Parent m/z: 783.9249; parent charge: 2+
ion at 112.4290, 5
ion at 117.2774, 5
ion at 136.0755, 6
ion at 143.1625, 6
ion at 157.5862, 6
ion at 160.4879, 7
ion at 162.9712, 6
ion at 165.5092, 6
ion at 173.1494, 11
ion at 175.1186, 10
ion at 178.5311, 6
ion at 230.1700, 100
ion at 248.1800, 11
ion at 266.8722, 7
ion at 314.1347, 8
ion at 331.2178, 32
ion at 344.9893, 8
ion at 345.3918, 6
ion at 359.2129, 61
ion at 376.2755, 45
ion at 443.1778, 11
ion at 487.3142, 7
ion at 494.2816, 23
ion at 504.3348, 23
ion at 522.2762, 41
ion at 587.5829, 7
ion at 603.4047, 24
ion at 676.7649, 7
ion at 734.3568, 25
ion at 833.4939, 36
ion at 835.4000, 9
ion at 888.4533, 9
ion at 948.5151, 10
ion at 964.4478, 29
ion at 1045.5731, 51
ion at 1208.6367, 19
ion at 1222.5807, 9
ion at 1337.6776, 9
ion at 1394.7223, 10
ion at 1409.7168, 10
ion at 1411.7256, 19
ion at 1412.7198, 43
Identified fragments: immonium Y = 136.0755; whole tag = 230.1700; int. PDT = 314.1347; a1 = 331.2178; b1 = 359.2129; y1 = 376.2755; int. PDTE = 443.1778; a2 = 494.2816; y2 = 504.3348; b2 = 522.2762; y3 = 603.4047; b4 = 734.3568; y5 = 833.4939; b5 = 835.4000; y6 = 948.5151; b6 = 964.4478; y7 = 1045.5731; y8 = 1208.6367
Best candidate: [TMT6plex]-EYPDTEVQK[TMT6plex] [firm, 99%]
Modified residues: a TMT 6/10/11-plex tag on the N-terminus and a TMT 6/10/11-plex tag on K9
Molecular formula: C64[13C]8H113N13[15N]2O23
Precursor error: +0.6 ppm
Intensity explained: 71%
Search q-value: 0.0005
Protein match: Thiopurine S-methyltransferase (TPMT, Q8HX86)
Location: 12-20
Species: Canis lupus
Neutral mass: 1565.835 Da
Order not fixed by the main ion series: none

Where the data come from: Source organism: Canis lupus familiaris. The sample: strain: MDCK-II. Proteolysis: trypsin. The measurements were made on Orbitrap Fusion Lumos.